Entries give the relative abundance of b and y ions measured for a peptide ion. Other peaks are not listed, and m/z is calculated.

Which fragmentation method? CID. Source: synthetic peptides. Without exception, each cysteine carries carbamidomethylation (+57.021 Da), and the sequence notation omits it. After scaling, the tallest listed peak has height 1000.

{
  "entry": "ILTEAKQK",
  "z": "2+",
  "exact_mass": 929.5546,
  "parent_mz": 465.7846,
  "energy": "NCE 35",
  "m_z": [457.2657, 704.3937, 409.2425, 227.1754, 328.2231, 403.2664, 392.7318, 817.4778, 784.4564, 147.1128, 275.1714, 474.3035, 302.1767, 603.3461, 656.3978],
  "height": [1000, 220, 189, 110, 63, 61, 57, 53, 48, 43, 41, 35, 31, 20, 12],
  "annotation": ["b4", "y6", "y7²⁺", "b2", "b3", "y3", "b7²⁺", "y7", "b7", "y1", "y2", "y4", "y5²⁺", "y5", "b6"]
}

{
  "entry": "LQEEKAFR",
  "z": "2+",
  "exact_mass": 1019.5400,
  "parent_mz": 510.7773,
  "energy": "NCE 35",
  "m_z": [779.4046, 650.3621, 242.1499, 454.2352, 521.3195, 393.2245, 322.1874, 371.1925, 500.2351, 390.2060, 846.4356, 175.1190, 699.3672, 628.3301, 325.6847, 907.4632, 261.1634, 423.7214],
  "height": [1000, 297, 226, 218, 201, 192, 77, 74, 68, 49, 39, 35, 31, 19, 17, 17, 6, 1],
  "annotation": ["y6", "y5", "b2", "y7²⁺", "y4", "y3", "y2", "b3", "b4", "y6²⁺", "b7", "y1", "b6", "b5", "y5²⁺", "y7", "y4²⁺", "b7²⁺"]
}

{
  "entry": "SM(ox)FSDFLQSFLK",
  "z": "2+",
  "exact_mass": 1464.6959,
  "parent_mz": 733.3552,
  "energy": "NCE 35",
  "m_z": [1231.6357, 882.5084, 494.2973, 622.3559, 1084.5674, 997.5353, 584.2021, 972.4131, 235.0747, 844.3546, 689.8392, 1319.5977, 616.3215, 382.1431, 1206.5135, 407.2653, 469.1751, 260.1969, 1059.4452, 542.7873, 499.2713, 368.2236],
  "height": [1000, 636, 536, 501, 443, 389, 262, 224, 213, 183, 181, 164, 136, 115, 101, 96, 93, 77, 51, 18, 17, 2],
  "annotation": ["y10", "y7", "y4", "y5", "y9", "y8", "b5", "b8", "b2", "b7", "y11²⁺", "b11", "y10²⁺", "b3", "b10", "y3", "b4", "y2", "b9", "y9²⁺", "y8²⁺", "y6²⁺"]
}

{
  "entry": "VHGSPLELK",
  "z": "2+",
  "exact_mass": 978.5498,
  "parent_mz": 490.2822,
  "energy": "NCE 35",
  "m_z": [743.4298, 440.7480, 237.1346, 720.3675, 260.1969, 686.4083, 833.4516, 599.3763, 294.1561, 381.1881, 478.2408, 147.1128, 591.3250, 389.2395, 880.4887, 502.3235, 191.0977, 417.2294, 343.7078, 372.2185],
  "height": [1000, 665, 389, 216, 136, 63, 55, 48, 29, 23, 16, 13, 11, 8, 6, 4, 1, 1, 1, 1],
  "annotation": ["y7", "y8²⁺", "b2", "b7", "y2", "y6", "b8", "y5", "b3", "b4", "b5", "y1", "b6", "y3", "y8", "y4", "b4²⁺", "b8²⁺", "y6²⁺", "y7²⁺"]
}

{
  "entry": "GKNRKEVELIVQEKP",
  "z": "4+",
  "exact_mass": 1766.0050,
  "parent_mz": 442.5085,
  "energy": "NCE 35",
  "m_z": [584.3458, 584.3627, 422.9225, 501.2667, 389.8997, 551.3212, 300.6712, 527.8038, 527.8108, 527.9702, 600.3351, 413.7553, 633.8801, 465.6087, 762.4307, 373.2082, 251.1370, 508.6229, 697.9094, 352.2050, 357.2063, 357.2133, 406.7405, 471.2618, 456.2677, 570.6685, 244.1656, 656.3796, 713.4053, 713.4192, 314.5103, 187.1077, 592.3321, 186.1237, 478.2766, 437.9221, 826.4781, 826.5033, 941.5163, 1167.6844, 791.4516],
  "height": [1000, 1000, 577, 390, 372, 267, 206, 203, 203, 203, 198, 176, 104, 103, 93, 91, 53, 28, 28, 27, 25, 25, 23, 16, 16, 12, 8, 6, 6, 6, 4, 3, 2, 2, 1, 1, 1, 1, 1, 1, 1],
  "annotation": ["b10²⁺", "b5", "b11³⁺", "y4", "b10³⁺", "b14³⁺", "y5²⁺", "b9²⁺", "y9²⁺", "y13³⁺", "y5", "y7²⁺", "b11²⁺", "b12³⁺", "b13²⁺", "y3", "y4²⁺", "b13³⁺", "b12²⁺", "b9³⁺", "b6²⁺", "y6²⁺", "b7²⁺", "b8²⁺", "b4", "y14³⁺", "y2", "y11²⁺", "b6", "y6", "b8³⁺", "y3²⁺", "y10²⁺", "b2", "y8²⁺", "y11³⁺", "b14²⁺", "y7", "b8", "b10", "y13²⁺"]
}

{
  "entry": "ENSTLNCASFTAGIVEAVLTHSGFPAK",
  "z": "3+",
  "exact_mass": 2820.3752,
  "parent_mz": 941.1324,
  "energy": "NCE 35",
  "m_z": [1139.0703, 966.5149, 1002.0334, 1289.6521, 849.4647, 922.9989, 1246.1361, 798.9409, 763.4223, 957.5153, 844.4312, 1338.1421, 977.3993, 606.3246, 519.2925, 678.3695, 545.2566, 1296.5525, 659.2995, 564.3140, 1108.5363, 743.3835, 1152.0522, 315.2027, 1525.8373, 1127.6207, 1180.5630, 1355.7318, 372.1954, 462.2711, 479.2613, 1124.4677, 331.1248, 1302.6235, 1468.8158, 1596.8744],
  "height": [1000, 351, 326, 324, 270, 168, 131, 109, 61, 53, 49, 43, 33, 29, 29, 28, 28, 22, 22, 21, 16, 16, 15, 15, 13, 13, 12, 12, 12, 11, 10, 7, 6, 4, 3, 2],
  "annotation": ["y22²⁺", "y19²⁺", "y20²⁺", "y25²⁺", "y17²⁺", "y18²⁺", "y24²⁺", "y16²⁺", "y15²⁺", "y9", "y8", "b26²⁺", "b9", "y6", "y5", "y13²⁺", "b5", "b12", "b6", "y11²⁺", "b21²⁺", "y7", "b22²⁺", "y3", "y15", "y11", "b23²⁺", "y13", "y7²⁺", "y4", "y9²⁺", "b10", "b3", "b25²⁺", "y14", "y16"]
}

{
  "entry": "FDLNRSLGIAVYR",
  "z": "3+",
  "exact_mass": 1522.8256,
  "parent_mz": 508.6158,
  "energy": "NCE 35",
  "m_z": [631.3724, 678.3933, 437.2507, 423.7271, 574.8304, 688.8859, 544.2984, 903.4683, 338.1823, 263.1026, 452.2378, 621.3719, 846.4468, 311.1896, 175.1190, 339.7003, 733.3628, 646.3307, 254.6475, 490.2296, 1016.5524, 593.8326, 376.1867, 791.4774, 517.8089, 367.1850, 396.2423, 675.3643, 323.6690, 878.5094, 219.1290, 1087.5895, 1186.6578, 508.2878, 508.7798],
  "height": [1000, 642, 527, 263, 243, 218, 217, 200, 199, 165, 143, 119, 117, 92, 85, 82, 82, 69, 56, 53, 48, 35, 29, 27, 27, 21, 18, 16, 15, 7, 6, 5, 1, 1, 1],
  "annotation": ["y11²⁺", "y6", "y3", "b7²⁺", "y10²⁺", "y12²⁺", "b10²⁺", "b8", "y2", "b2", "b8²⁺", "y5", "b7", "y5²⁺", "y1", "y6²⁺", "b6", "b5", "y4²⁺", "b4", "b9", "b11²⁺", "b3", "y7", "y9²⁺", "b6²⁺", "y7²⁺", "b12²⁺", "b5²⁺", "y8", "y3²⁺", "b10", "b11", "y4", "b9²⁺"]
}

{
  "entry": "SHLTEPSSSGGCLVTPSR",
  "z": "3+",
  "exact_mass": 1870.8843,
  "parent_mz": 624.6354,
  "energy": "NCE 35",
  "m_z": [706.8274, 757.3512, 460.2514, 657.2932, 559.3198, 359.2037, 600.7511, 672.4039, 568.2725, 473.7424, 520.7358, 832.4346, 652.8168, 889.4560, 463.7143, 517.2584, 416.7209, 946.4775, 445.2317, 1040.4644, 752.3574, 1200.4950, 926.4214, 849.3936, 492.2251, 983.4429, 336.7056, 839.3893, 338.1823, 1033.5095, 824.4040, 439.2299, 604.2904, 420.1983, 280.1635, 1120.5415, 717.3381, 262.1510, 1313.5791, 767.8619, 376.6823, 175.1190, 180.1055, 1412.6475],
  "height": [1000, 489, 480, 359, 225, 212, 99, 56, 31, 24, 22, 22, 20, 17, 16, 16, 16, 15, 14, 13, 11, 10, 10, 10, 10, 10, 9, 7, 5, 5, 5, 5, 4, 4, 4, 4, 3, 3, 2, 2, 2, 1, 1, 1],
  "annotation": ["b14²⁺", "b15²⁺", "y4", "b13²⁺", "y5", "y3", "b12²⁺", "y6", "b5", "y9²⁺", "b11²⁺", "y7", "y13²⁺", "y8", "b9²⁺", "y10²⁺", "y7²⁺", "y9", "y8²⁺", "b11", "b7", "b12", "b9", "b17²⁺", "b10²⁺", "b10", "y6²⁺", "b8", "b3", "y10", "y16²⁺", "b4", "y12²⁺", "b8²⁺", "y5²⁺", "y11", "y14²⁺", "y2", "b13", "y15²⁺", "b7²⁺", "y1", "y3²⁺", "b14"]
}

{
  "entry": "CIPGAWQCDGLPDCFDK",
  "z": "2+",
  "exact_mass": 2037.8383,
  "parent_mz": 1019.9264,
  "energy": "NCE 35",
  "m_z": [883.3691, 781.3185, 1258.5343, 1765.7308, 951.4241, 1540.6195, 1226.4817, 1354.5402, 569.2388, 1088.4288, 1355.5872, 685.3126, 1066.4509, 813.3712, 499.2333, 973.4019, 939.9111, 1145.4503, 1470.6140, 894.4026, 806.3320, 1892.7401, 1611.6566, 409.2082, 1668.6781, 1777.7131, 684.2657, 834.8427, 677.7737, 770.8134, 1630.6447, 428.1962, 476.2157, 613.7444, 371.1747, 1878.8149],
  "height": [1000, 129, 77, 42, 36, 23, 21, 18, 15, 14, 12, 11, 9, 9, 7, 6, 6, 6, 5, 4, 3, 3, 3, 3, 3, 2, 2, 2, 2, 1, 1, 1, 1, 1, 1, 1],
  "annotation": ["y15²⁺", "y6", "b11", "y15", "y8", "y12", "y10", "y11", "y4", "b9", "b12", "b6", "y9", "b7", "b5", "b8", "y16²⁺", "b10", "b13", "y7", "y13²⁺", "b16", "y13", "y3", "y14", "b15", "y5", "y14²⁺", "y11²⁺", "y12²⁺", "b14", "b4", "y8²⁺", "y10²⁺", "b3", "y16"]
}